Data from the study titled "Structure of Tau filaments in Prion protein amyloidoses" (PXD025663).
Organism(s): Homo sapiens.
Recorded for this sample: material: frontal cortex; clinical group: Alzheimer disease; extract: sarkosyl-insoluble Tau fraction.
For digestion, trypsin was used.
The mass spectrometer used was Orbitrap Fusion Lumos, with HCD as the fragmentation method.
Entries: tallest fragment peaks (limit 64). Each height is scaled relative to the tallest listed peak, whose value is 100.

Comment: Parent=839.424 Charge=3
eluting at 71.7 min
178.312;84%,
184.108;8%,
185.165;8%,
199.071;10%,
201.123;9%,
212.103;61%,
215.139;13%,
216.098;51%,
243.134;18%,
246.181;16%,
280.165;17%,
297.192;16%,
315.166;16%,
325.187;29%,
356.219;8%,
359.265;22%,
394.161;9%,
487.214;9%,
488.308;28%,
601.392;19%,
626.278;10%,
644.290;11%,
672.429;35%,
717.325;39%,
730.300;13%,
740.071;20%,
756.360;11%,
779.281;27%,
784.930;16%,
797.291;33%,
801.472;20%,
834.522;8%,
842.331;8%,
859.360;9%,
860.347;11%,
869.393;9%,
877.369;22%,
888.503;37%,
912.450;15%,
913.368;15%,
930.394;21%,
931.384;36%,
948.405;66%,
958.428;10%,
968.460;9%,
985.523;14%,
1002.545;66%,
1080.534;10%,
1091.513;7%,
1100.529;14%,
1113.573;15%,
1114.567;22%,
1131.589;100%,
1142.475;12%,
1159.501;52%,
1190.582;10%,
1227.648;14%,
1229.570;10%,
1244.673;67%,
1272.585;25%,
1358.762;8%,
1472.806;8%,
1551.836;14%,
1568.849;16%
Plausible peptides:
- TNVGDEGGFAPNILENSEALELVK (confidence 0.99)
Formula: C109H174N28O40
Share of listed intensity explained: 70%
Bonds covered: 17 of 23
Taxon: Homo sapiens
Specificity: one end was not made by the enzyme
Residues the ladder does not order: T1-N2, G4-D5, E6-G8, P11-N12, V23-K24
What each peak is: int PN-CO 184.11, b2-NH3 199.07, int PN 212.10, int LE-CO 215.14, b2 216.10, int LE 243.13, y2 246.18, b3 315.17, int PNI 325.19, int ILE 356.22, y3 359.27, b5 487.21, y4 488.31, y5 601.39, y6 672.43, b8 730.30, y14^2 784.93, y7 801.47, b9-H2O 859.36, b9-NH3 860.35, b9 877.37, y8 888.50, b10-H2O 930.39, b10-NH3 931.38, b10 948.41, y9-NH3 985.52, y9 1002.55, y10-H2O 1113.57, y10-NH3 1114.57, y10 1131.59, b12-NH3 1142.48, b12 1159.50, y11-NH3 1227.65, y11 1244.67, b13 1272.59, y14-NH3 1551.84, y14 1568.85